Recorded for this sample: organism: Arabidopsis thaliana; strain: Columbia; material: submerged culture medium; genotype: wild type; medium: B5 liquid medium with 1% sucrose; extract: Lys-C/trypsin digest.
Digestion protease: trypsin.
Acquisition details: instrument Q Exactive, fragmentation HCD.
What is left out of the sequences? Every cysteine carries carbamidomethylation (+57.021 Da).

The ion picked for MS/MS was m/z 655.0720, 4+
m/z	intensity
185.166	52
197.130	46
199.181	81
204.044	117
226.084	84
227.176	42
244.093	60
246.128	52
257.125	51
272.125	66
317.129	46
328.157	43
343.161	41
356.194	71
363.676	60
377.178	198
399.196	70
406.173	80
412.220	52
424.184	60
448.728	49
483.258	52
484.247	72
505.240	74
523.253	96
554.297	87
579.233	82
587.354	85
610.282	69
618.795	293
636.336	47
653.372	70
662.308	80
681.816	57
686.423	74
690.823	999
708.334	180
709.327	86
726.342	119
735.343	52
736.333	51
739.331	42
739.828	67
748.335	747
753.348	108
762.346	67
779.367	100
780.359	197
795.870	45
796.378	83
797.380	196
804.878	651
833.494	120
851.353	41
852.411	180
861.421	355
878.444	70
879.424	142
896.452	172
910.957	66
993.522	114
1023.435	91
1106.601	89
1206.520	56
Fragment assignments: 197.130 = internal-PV, 199.181 = internal-IL-CO, 226.084 = b2-H2O, 227.176 = internal-IL, 244.093 = b2, 257.125 = internal-NAA, 356.194 = internal-VNAA, 377.178 = y5(2+), 412.220 = internal-NPTV, 424.184 = b4-H2O, 483.258 = internal-PTVNA, 523.253 = b5-H2O, 554.297 = internal-PTVNAA, 579.233 = internal-DFRC, 610.282 = y10-NH3(2+), 618.795 = y10(2+), 662.308 = y11(2+), 681.816 = y12-H2O(2+), 690.823 = y12(2+), 708.334 = b7-H2O, 726.342 = b7, 735.343 = y5-H2O, 739.331 = y13-H2O(2+), 739.828 = y13-NH3(2+), 748.335 = y13(2+), 753.348 = y5, 779.367 = b8-H2O, 780.359 = b8-NH3, 795.870 = y14-H2O(2+), 796.378 = y14-H2O(2+) 13C, 797.380 = b8, 804.878 = y14(2+), 851.353 = y6-NH3, 852.411 = y15-H2O(2+), 861.421 = y15(2+), 878.444 = b9-H2O, 879.424 = b9-NH3, 896.452 = b9, 910.957 = y16(2+), 1023.435 = y8-NH3
Best match: ENPTVNAAVILDGSPVTADFRCDR (confidence 90%)
PTMs: only the fixed ones
Chemical formula: C110H177N33O39S
Matched intensity: 79%
Bond coverage: 10 of 23
Source protein: Protease inhibitor (At2g38870, Q9ZV18)